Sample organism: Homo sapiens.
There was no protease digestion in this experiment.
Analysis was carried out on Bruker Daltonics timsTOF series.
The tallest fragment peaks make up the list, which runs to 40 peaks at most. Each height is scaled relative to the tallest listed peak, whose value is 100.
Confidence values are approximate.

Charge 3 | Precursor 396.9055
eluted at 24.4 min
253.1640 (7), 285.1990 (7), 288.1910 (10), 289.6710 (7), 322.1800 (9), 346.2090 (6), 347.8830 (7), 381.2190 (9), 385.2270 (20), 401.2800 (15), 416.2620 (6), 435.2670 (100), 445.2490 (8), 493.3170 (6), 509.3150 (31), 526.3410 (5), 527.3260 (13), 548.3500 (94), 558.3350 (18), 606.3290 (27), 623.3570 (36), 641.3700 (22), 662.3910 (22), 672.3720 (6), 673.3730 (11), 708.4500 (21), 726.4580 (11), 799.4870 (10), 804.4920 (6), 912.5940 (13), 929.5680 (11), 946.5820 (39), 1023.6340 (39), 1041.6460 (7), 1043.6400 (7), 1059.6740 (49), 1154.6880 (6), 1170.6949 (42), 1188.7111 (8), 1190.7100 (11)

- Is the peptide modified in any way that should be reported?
  None to report.

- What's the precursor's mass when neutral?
  Evaluating 3 × (m/z − 1.00728) gives 1187.695 Da.

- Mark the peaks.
  - internal-RK, 285.1990
- y_2, 322.1800
- b_3-H2O, 381.2190
- y_3, 435.2670
- b_4-H2O, 509.3150
- b_4, 527.3260
- y_4, 548.3500
- b_5-H2O, 623.3570
- b_5, 641.3700
- y_5, 662.3910
- y_7-NH3, 929.5680
- y_7, 946.5820
- b_8, 1023.6340
- y_8, 1059.6740
- prec, 1188.7111

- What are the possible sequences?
  EIRKNILRF (confidence 0.99)